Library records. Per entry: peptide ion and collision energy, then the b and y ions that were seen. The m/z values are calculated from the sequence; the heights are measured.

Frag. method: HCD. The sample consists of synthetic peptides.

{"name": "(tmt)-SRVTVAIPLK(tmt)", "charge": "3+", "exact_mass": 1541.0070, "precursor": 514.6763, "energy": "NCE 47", "peakList": [
  {"mz": 237.155, "intensity": 18, "assignment": "b2++"},
  {"mz": 293.710, "intensity": 7, "assignment": "y3++"},
  {"mz": 317.202, "intensity": 5, "assignment": "b1+"},
  {"mz": 337.213, "intensity": 20, "assignment": "b4++"},
  {"mz": 376.276, "intensity": 100, "assignment": "y1+"},
  {"mz": 386.748, "intensity": 24, "assignment": "b5++"},
  {"mz": 422.266, "intensity": 35, "assignment": "b6++"},
  {"mz": 473.303, "intensity": 7, "assignment": "b2+"},
  {"mz": 478.808, "intensity": 5, "assignment": "b7++"},
  {"mz": 489.360, "intensity": 61, "assignment": "y2+"},
  {"mz": 586.413, "intensity": 75, "assignment": "y3+"},
  {"mz": 673.419, "intensity": 8, "assignment": "b4+"},
  {"mz": 699.497, "intensity": 3, "assignment": "y4+"},
  {"mz": 772.488, "intensity": 22, "assignment": "b5+"},
  {"mz": 843.525, "intensity": 27, "assignment": "b6+"},
  {"mz": 956.609, "intensity": 3, "assignment": "b7+"}
]}

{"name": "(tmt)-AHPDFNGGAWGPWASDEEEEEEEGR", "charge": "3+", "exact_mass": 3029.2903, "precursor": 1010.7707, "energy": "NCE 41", "peakList": [
  {"mz": 175.119, "intensity": 23, "assignment": "y1+"},
  {"mz": 232.140, "intensity": 32, "assignment": "y2+"},
  {"mz": 301.207, "intensity": 60, "assignment": "b1+"},
  {"mz": 325.677, "intensity": 35, "assignment": "b4++"},
  {"mz": 361.183, "intensity": 12, "assignment": "y3+"},
  {"mz": 399.211, "intensity": 6, "assignment": "b5++"},
  {"mz": 438.266, "intensity": 100, "assignment": "b2+"},
  {"mz": 456.232, "intensity": 11, "assignment": "b6++"},
  {"mz": 484.743, "intensity": 31, "assignment": "b7++"},
  {"mz": 490.226, "intensity": 16, "assignment": "y4+"},
  {"mz": 513.254, "intensity": 41, "assignment": "b8++"},
  {"mz": 548.772, "intensity": 13, "assignment": "b9++"},
  {"mz": 619.268, "intensity": 15, "assignment": "y5+"},
  {"mz": 650.346, "intensity": 33, "assignment": "b4+"},
  {"mz": 670.323, "intensity": 11, "assignment": "b11++"},
  {"mz": 748.311, "intensity": 10, "assignment": "y6+"},
  {"mz": 797.414, "intensity": 7, "assignment": "b5+"},
  {"mz": 877.353, "intensity": 8, "assignment": "y7+"},
  {"mz": 1006.396, "intensity": 9, "assignment": "y8+"},
  {"mz": 1025.500, "intensity": 10, "assignment": "b8+"},
  {"mz": 1096.537, "intensity": 14, "assignment": "b9+"},
  {"mz": 1135.439, "intensity": 18, "assignment": "y9+"},
  {"mz": 1250.465, "intensity": 7, "assignment": "y10+"},
  {"mz": 1337.498, "intensity": 13, "assignment": "y11+"},
  {"mz": 1408.535, "intensity": 12, "assignment": "y12+"}
]}

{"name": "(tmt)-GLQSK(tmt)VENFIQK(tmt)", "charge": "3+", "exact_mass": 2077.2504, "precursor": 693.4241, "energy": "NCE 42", "peakList": [
  {"mz": 287.192, "intensity": 35, "assignment": "b1+"},
  {"mz": 376.276, "intensity": 100, "assignment": "y1+"},
  {"mz": 400.276, "intensity": 37, "assignment": "b2+"},
  {"mz": 486.816, "intensity": 17, "assignment": "b5++"},
  {"mz": 504.334, "intensity": 33, "assignment": "y2+"},
  {"mz": 528.334, "intensity": 32, "assignment": "b3+"},
  {"mz": 536.350, "intensity": 16, "assignment": "b6++"},
  {"mz": 600.871, "intensity": 18, "assignment": "b7++"},
  {"mz": 615.366, "intensity": 7, "assignment": "b4+"},
  {"mz": 617.418, "intensity": 29, "assignment": "y3+"},
  {"mz": 657.893, "intensity": 31, "assignment": "b8++"},
  {"mz": 731.427, "intensity": 15, "assignment": "b9++"},
  {"mz": 764.487, "intensity": 10, "assignment": "y4+"},
  {"mz": 787.969, "intensity": 10, "assignment": "b10++"},
  {"mz": 878.530, "intensity": 8, "assignment": "y5+"},
  {"mz": 896.540, "intensity": 8, "assignment": "y11++"},
  {"mz": 1007.572, "intensity": 7, "assignment": "y6+"}
]}

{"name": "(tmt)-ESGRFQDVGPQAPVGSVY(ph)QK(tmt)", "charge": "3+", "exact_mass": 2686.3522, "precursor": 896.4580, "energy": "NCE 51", "peakList": [
  {"mz": 330.187, "intensity": 35, "assignment": "b4++"},
  {"mz": 359.213, "intensity": 66, "assignment": "b1+"},
  {"mz": 376.276, "intensity": 78, "assignment": "y1+"},
  {"mz": 403.722, "intensity": 5, "assignment": "b5++"},
  {"mz": 446.245, "intensity": 31, "assignment": "b2+"},
  {"mz": 467.751, "intensity": 11, "assignment": "b6++"},
  {"mz": 503.266, "intensity": 26, "assignment": "b3+"},
  {"mz": 504.334, "intensity": 27, "assignment": "y2+"},
  {"mz": 525.264, "intensity": 100, "assignment": "b7++"},
  {"mz": 574.799, "intensity": 8, "assignment": "b8++"},
  {"mz": 603.309, "intensity": 19, "assignment": "b9++"},
  {"mz": 651.836, "intensity": 11, "assignment": "b10++"},
  {"mz": 659.367, "intensity": 12, "assignment": "b4+"},
  {"mz": 715.865, "intensity": 11, "assignment": "b11++"},
  {"mz": 747.364, "intensity": 16, "assignment": "y3+"},
  {"mz": 806.436, "intensity": 13, "assignment": "b5+"},
  {"mz": 846.432, "intensity": 3, "assignment": "y4+"},
  {"mz": 934.494, "intensity": 9, "assignment": "b6+"},
  {"mz": 990.486, "intensity": 6, "assignment": "y6+"},
  {"mz": 1049.521, "intensity": 34, "assignment": "b7+"},
  {"mz": 1089.554, "intensity": 3, "assignment": "y7+"},
  {"mz": 1205.611, "intensity": 5, "assignment": "b9+"}
]}

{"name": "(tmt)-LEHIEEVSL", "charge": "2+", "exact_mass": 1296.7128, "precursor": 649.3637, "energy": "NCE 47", "peakList": [
  {"mz": 110.071, "intensity": 39, "assignment": "H immonium"},
  {"mz": 132.102, "intensity": 6, "assignment": "y1+"},
  {"mz": 219.134, "intensity": 8, "assignment": "y2+"},
  {"mz": 343.254, "intensity": 18, "assignment": "b1+"},
  {"mz": 361.724, "intensity": 6, "assignment": "b4++"},
  {"mz": 426.245, "intensity": 11, "assignment": "b5++"},
  {"mz": 472.297, "intensity": 100, "assignment": "b2+"},
  {"mz": 490.766, "intensity": 2, "assignment": "b6++"},
  {"mz": 609.356, "intensity": 84, "assignment": "b3+"},
  {"mz": 722.440, "intensity": 4, "assignment": "b4+"},
  {"mz": 851.482, "intensity": 3, "assignment": "b5+"}
]}

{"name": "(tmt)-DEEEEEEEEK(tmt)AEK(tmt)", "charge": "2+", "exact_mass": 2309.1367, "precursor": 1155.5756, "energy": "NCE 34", "peakList": [
  {"mz": 345.197, "intensity": 60, "assignment": "b1+"},
  {"mz": 376.276, "intensity": 100, "assignment": "y1+"},
  {"mz": 474.240, "intensity": 40, "assignment": "b2+"},
  {"mz": 505.318, "intensity": 35, "assignment": "y2+"},
  {"mz": 576.355, "intensity": 44, "assignment": "y3+"},
  {"mz": 596.353, "intensity": 14, "assignment": "y6++"},
  {"mz": 603.282, "intensity": 51, "assignment": "b3+"},
  {"mz": 660.874, "intensity": 25, "assignment": "y7++"},
  {"mz": 732.325, "intensity": 50, "assignment": "b4+"},
  {"mz": 789.917, "intensity": 21, "assignment": "y9++"},
  {"mz": 854.438, "intensity": 27, "assignment": "y10++"},
  {"mz": 861.368, "intensity": 43, "assignment": "b5+"},
  {"mz": 867.902, "intensity": 24, "assignment": "b10++"},
  {"mz": 903.420, "intensity": 18, "assignment": "b11++"},
  {"mz": 918.959, "intensity": 21, "assignment": "y11++"},
  {"mz": 933.613, "intensity": 52, "assignment": "y4+"},
  {"mz": 967.941, "intensity": 45, "assignment": "b12++"},
  {"mz": 983.481, "intensity": 96, "assignment": "y12++"},
  {"mz": 990.410, "intensity": 32, "assignment": "b6+"},
  {"mz": 1062.656, "intensity": 28, "assignment": "y5+"},
  {"mz": 1119.453, "intensity": 29, "assignment": "b7+"},
  {"mz": 1191.698, "intensity": 33, "assignment": "y6+"},
  {"mz": 1248.495, "intensity": 23, "assignment": "b8+"},
  {"mz": 1320.741, "intensity": 20, "assignment": "y7+"},
  {"mz": 1377.538, "intensity": 17, "assignment": "b9+"},
  {"mz": 1449.784, "intensity": 13, "assignment": "y8+"},
  {"mz": 1578.826, "intensity": 7, "assignment": "y9+"},
  {"mz": 1707.869, "intensity": 9, "assignment": "y10+"},
  {"mz": 1934.875, "intensity": 4, "assignment": "b12+"}
]}

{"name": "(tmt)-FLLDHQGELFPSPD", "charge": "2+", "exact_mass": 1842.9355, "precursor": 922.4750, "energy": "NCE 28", "peakList": [
  {"mz": 231.098, "intensity": 65, "assignment": "y2+"},
  {"mz": 318.130, "intensity": 7, "assignment": "y3+"},
  {"mz": 377.239, "intensity": 1, "assignment": "b1+"},
  {"mz": 415.182, "intensity": 62, "assignment": "y4+"},
  {"mz": 490.323, "intensity": 2, "assignment": "b2+"},
  {"mz": 520.790, "intensity": 5, "assignment": "b7++"},
  {"mz": 562.251, "intensity": 19, "assignment": "y5+"},
  {"mz": 585.311, "intensity": 52, "assignment": "b8++"},
  {"mz": 603.407, "intensity": 2, "assignment": "b3+"},
  {"mz": 641.853, "intensity": 95, "assignment": "b9++"},
  {"mz": 675.335, "intensity": 2, "assignment": "y6+"},
  {"mz": 715.388, "intensity": 100, "assignment": "b10++"},
  {"mz": 718.434, "intensity": 15, "assignment": "b4+"},
  {"mz": 763.914, "intensity": 11, "assignment": "b11++"},
  {"mz": 807.430, "intensity": 49, "assignment": "b12++"},
  {"mz": 855.493, "intensity": 11, "assignment": "b5+"},
  {"mz": 855.956, "intensity": 1, "assignment": "b13++"},
  {"mz": 983.551, "intensity": 7, "assignment": "b6+"},
  {"mz": 989.457, "intensity": 1, "assignment": "y9+"},
  {"mz": 1040.573, "intensity": 2, "assignment": "b7+"},
  {"mz": 1126.516, "intensity": 2, "assignment": "y10+"},
  {"mz": 1169.615, "intensity": 12, "assignment": "b8+"},
  {"mz": 1282.699, "intensity": 24, "assignment": "b9+"},
  {"mz": 1429.768, "intensity": 64, "assignment": "b10+"},
  {"mz": 1613.853, "intensity": 2, "assignment": "b12+"}
]}

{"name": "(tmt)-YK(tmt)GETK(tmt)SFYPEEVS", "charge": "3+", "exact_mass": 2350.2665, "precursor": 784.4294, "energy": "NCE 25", "peakList": [
  {"mz": 205.118, "intensity": 20, "assignment": "y2+"},
  {"mz": 375.749, "intensity": 13, "assignment": "b2++"},
  {"mz": 468.781, "intensity": 13, "assignment": "b4++"},
  {"mz": 560.256, "intensity": 60, "assignment": "y5+"},
  {"mz": 697.934, "intensity": 13, "assignment": "b6++"},
  {"mz": 723.320, "intensity": 13, "assignment": "y6+"},
  {"mz": 741.450, "intensity": 7, "assignment": "b7++"},
  {"mz": 814.984, "intensity": 33, "assignment": "b8++"},
  {"mz": 896.516, "intensity": 100, "assignment": "b9++"},
  {"mz": 1009.564, "intensity": 13, "assignment": "b11++"},
  {"mz": 1074.085, "intensity": 33, "assignment": "b12++"}
]}

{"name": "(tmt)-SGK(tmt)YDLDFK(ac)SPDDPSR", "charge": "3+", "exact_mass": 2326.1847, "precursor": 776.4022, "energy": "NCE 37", "peakList": [
  {"mz": 175.119, "intensity": 16, "assignment": "y1+"},
  {"mz": 262.151, "intensity": 1, "assignment": "y2+"},
  {"mz": 317.202, "intensity": 2, "assignment": "b1+"},
  {"mz": 359.204, "intensity": 100, "assignment": "y3+"},
  {"mz": 366.244, "intensity": 2, "assignment": "b3++"},
  {"mz": 374.224, "intensity": 1, "assignment": "b2+"},
  {"mz": 447.776, "intensity": 1, "assignment": "b4++"},
  {"mz": 474.231, "intensity": 9, "assignment": "y4+"},
  {"mz": 505.290, "intensity": 30, "assignment": "b5++"},
  {"mz": 561.832, "intensity": 3, "assignment": "b6++"},
  {"mz": 619.345, "intensity": 29, "assignment": "b7++"},
  {"mz": 686.310, "intensity": 4, "assignment": "y6+"},
  {"mz": 692.879, "intensity": 4, "assignment": "b8++"},
  {"mz": 731.482, "intensity": 1, "assignment": "b3+"},
  {"mz": 773.342, "intensity": 4, "assignment": "y7+"},
  {"mz": 777.932, "intensity": 7, "assignment": "b9++"},
  {"mz": 821.448, "intensity": 4, "assignment": "b10++"},
  {"mz": 927.488, "intensity": 2, "assignment": "b12++"},
  {"mz": 985.001, "intensity": 2, "assignment": "b13++"},
  {"mz": 1009.572, "intensity": 4, "assignment": "b5+"},
  {"mz": 1090.516, "intensity": 5, "assignment": "y9+"},
  {"mz": 1237.683, "intensity": 4, "assignment": "b7+"},
  {"mz": 1318.627, "intensity": 2, "assignment": "y11+"},
  {"mz": 1384.751, "intensity": 1, "assignment": "b8+"}
]}

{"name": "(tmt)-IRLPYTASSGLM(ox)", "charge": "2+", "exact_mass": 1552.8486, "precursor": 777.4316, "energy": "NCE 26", "peakList": [
  {"mz": 166.053, "intensity": 32, "assignment": "y1+"},
  {"mz": 279.137, "intensity": 9, "assignment": "y2+"},
  {"mz": 336.159, "intensity": 5, "assignment": "y3+"},
  {"mz": 343.254, "intensity": 5, "assignment": "b1+"},
  {"mz": 423.191, "intensity": 7, "assignment": "y4+"},
  {"mz": 487.305, "intensity": 2, "assignment": "b6++"},
  {"mz": 499.355, "intensity": 4, "assignment": "b2+"},
  {"mz": 510.223, "intensity": 6, "assignment": "y5+"},
  {"mz": 522.824, "intensity": 3, "assignment": "b7++"},
  {"mz": 566.340, "intensity": 3, "assignment": "b8++"},
  {"mz": 581.260, "intensity": 3, "assignment": "y6+"},
  {"mz": 609.856, "intensity": 7, "assignment": "b9++"},
  {"mz": 612.439, "intensity": 10, "assignment": "b3+"},
  {"mz": 638.367, "intensity": 37, "assignment": "b10++"},
  {"mz": 682.308, "intensity": 2, "assignment": "y7+"},
  {"mz": 694.909, "intensity": 100, "assignment": "b11++"},
  {"mz": 872.556, "intensity": 5, "assignment": "b5+"},
  {"mz": 942.424, "intensity": 5, "assignment": "y9+"},
  {"mz": 973.603, "intensity": 5, "assignment": "b6+"},
  {"mz": 1044.640, "intensity": 11, "assignment": "b7+"},
  {"mz": 1055.508, "intensity": 2, "assignment": "y10+"},
  {"mz": 1131.672, "intensity": 11, "assignment": "b8+"},
  {"mz": 1211.609, "intensity": 3, "assignment": "y11+"},
  {"mz": 1218.704, "intensity": 10, "assignment": "b9+"},
  {"mz": 1275.726, "intensity": 13, "assignment": "b10+"},
  {"mz": 1388.810, "intensity": 19, "assignment": "b11+"}
]}

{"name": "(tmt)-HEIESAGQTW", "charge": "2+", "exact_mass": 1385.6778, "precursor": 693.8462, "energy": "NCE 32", "peakList": [
  {"mz": 205.097, "intensity": 51, "assignment": "y1+"},
  {"mz": 306.145, "intensity": 70, "assignment": "y2+"},
  {"mz": 367.229, "intensity": 20, "assignment": "b1+"},
  {"mz": 413.219, "intensity": 53, "assignment": "b5++"},
  {"mz": 448.737, "intensity": 16, "assignment": "b6++"},
  {"mz": 477.248, "intensity": 29, "assignment": "b7++"},
  {"mz": 496.272, "intensity": 60, "assignment": "b2+"},
  {"mz": 541.277, "intensity": 19, "assignment": "b8++"},
  {"mz": 591.801, "intensity": 24, "assignment": "b9++"},
  {"mz": 609.356, "intensity": 47, "assignment": "b3+"},
  {"mz": 738.398, "intensity": 81, "assignment": "b4+"},
  {"mz": 825.430, "intensity": 69, "assignment": "b5+"},
  {"mz": 896.468, "intensity": 75, "assignment": "b6+"},
  {"mz": 953.489, "intensity": 100, "assignment": "b7+"},
  {"mz": 1081.548, "intensity": 87, "assignment": "b8+"},
  {"mz": 1182.595, "intensity": 11, "assignment": "b9+"}
]}

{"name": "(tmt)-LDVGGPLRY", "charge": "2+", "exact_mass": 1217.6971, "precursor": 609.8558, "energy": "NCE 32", "peakList": [
  {"mz": 182.081, "intensity": 30, "assignment": "y1+"},
  {"mz": 338.182, "intensity": 2, "assignment": "y2+"},
  {"mz": 343.254, "intensity": 15, "assignment": "b1+"},
  {"mz": 458.281, "intensity": 77, "assignment": "b2+"},
  {"mz": 519.319, "intensity": 35, "assignment": "b8++"},
  {"mz": 557.350, "intensity": 15, "assignment": "b3+"},
  {"mz": 605.341, "intensity": 5, "assignment": "y5+"},
  {"mz": 614.371, "intensity": 12, "assignment": "b4+"},
  {"mz": 662.362, "intensity": 20, "assignment": "y6+"},
  {"mz": 671.393, "intensity": 73, "assignment": "b5+"},
  {"mz": 761.430, "intensity": 100, "assignment": "y7+"},
  {"mz": 768.445, "intensity": 5, "assignment": "b6+"},
  {"mz": 876.457, "intensity": 38, "assignment": "y8+"},
  {"mz": 881.529, "intensity": 32, "assignment": "b7+"}
]}